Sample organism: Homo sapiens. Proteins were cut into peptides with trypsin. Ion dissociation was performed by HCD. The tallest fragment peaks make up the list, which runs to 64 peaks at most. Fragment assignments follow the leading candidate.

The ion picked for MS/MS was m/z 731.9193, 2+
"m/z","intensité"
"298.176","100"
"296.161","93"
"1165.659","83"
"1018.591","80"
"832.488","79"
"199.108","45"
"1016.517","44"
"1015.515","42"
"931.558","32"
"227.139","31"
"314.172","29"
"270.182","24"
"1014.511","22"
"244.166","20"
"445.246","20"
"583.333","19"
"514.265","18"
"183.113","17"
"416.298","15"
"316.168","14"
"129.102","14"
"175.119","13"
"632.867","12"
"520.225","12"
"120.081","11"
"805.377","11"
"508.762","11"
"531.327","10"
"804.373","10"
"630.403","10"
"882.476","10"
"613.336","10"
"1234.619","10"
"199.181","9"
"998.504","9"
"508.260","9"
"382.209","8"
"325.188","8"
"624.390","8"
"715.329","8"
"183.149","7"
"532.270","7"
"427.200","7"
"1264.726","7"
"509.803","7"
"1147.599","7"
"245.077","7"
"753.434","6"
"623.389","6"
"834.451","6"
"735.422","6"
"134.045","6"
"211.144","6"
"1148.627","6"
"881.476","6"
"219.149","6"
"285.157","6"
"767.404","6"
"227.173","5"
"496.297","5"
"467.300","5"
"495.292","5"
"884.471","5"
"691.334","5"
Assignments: 175.119 -> y(1); 416.298 -> y(3); 531.327 -> y(4); 832.488 -> y(7); 931.558 -> y(8); 1018.591 -> y(9); 509.803 -> y(9)++; 1165.659 -> y(10); 583.333 -> y(10)++; 1264.726 -> y(11); 632.867 -> y(11)++; 199.108 -> b(2); 298.176 -> b(3); 445.246 -> b(4); 1148.627 -> y(10)-NH3; 514.265 -> b(5)-H2O; 613.336 -> b(6)-H2O; 270.182 -> a(3); 120.081 -> immonium F
Sequence: (ac)-GVVFSVTTVDLKR
Estimated confidence: 99%
Other possibilities: n/a
PTMs: acetylation on the N-terminus | Molecular formula: C66H111N17O20 | Mass error: +3.4 ppm | Intensity explained: 50% | Protein match: Chloride intracellular channel protein 4 (CLIC4, Q9Y696) | Species: Homo sapiens | Observed mass: 1461.824 Da | Order not fixed by the main ion series: G1-V2, T7-V9, L11-K12